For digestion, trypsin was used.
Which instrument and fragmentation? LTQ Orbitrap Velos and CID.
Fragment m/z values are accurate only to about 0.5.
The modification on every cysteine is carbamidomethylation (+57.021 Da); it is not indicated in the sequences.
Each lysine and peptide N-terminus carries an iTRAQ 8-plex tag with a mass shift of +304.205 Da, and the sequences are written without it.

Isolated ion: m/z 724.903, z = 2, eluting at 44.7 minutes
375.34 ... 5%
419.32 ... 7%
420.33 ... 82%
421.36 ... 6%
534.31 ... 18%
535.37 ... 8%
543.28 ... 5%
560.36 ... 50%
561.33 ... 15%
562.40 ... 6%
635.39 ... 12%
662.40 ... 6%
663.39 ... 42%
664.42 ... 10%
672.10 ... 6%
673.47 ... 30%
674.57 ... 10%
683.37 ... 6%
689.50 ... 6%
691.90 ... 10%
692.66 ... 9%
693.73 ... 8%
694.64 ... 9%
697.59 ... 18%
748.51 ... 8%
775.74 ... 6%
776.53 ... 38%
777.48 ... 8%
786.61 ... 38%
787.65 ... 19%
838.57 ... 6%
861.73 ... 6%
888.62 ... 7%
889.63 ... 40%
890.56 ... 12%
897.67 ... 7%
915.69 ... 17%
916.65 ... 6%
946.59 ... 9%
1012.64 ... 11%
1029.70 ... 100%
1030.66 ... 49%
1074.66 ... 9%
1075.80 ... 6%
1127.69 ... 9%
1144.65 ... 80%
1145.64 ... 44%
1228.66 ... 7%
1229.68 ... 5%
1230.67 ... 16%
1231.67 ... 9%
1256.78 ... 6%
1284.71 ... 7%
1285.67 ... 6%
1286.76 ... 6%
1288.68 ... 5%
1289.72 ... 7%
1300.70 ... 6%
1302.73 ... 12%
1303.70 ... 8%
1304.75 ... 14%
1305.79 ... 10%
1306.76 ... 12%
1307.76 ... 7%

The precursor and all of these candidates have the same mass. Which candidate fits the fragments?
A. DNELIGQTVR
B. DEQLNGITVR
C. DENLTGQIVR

Answer: A
Series b and y, matched ions: 13 for A, 4 for B and 6 for C.

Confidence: very strong
Fragment matches: 375.34 is y3, 420.33 is b1, 421.36 is b1 M+1, 534.31 is b2, 535.37 is b2 M+1, 560.36 is y5, 561.33 is y5 M+1, 635.39 is a3, 663.39 is b3, 664.42 is b3 M+1, 673.47 is y6, 674.57 is y6 M+1, 748.51 is a4, 776.53 is b4, 777.48 is b4 M+1, 786.61 is y7, 787.65 is y7 M+1, 889.63 is b5, 890.56 is b5 M+1, 897.67 is y8-H2O, 915.69 is y8, 916.65 is y8 M+1, 946.59 is b6, 1012.64 is y9-NH3, 1029.70 is y9, 1030.66 is y9 M+1, 1074.66 is b7, 1075.80 is b7 M+1, 1256.78 is b9-H2O